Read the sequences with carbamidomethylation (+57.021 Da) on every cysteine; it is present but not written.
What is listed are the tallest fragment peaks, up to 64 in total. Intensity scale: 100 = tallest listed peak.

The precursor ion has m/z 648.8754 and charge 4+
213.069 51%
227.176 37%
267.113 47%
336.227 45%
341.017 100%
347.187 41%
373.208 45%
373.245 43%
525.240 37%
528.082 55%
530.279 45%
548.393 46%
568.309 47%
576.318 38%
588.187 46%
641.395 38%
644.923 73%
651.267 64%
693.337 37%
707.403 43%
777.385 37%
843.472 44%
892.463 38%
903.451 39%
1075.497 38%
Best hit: no confident match

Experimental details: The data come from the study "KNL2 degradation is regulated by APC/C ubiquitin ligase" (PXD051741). Source species: Arabidopsis thaliana. Experimental condition: extract: IgG bead affinity purification, in-gel tryptic digest. Enzyme used for proteolysis: trypsin. Recorded on maXis.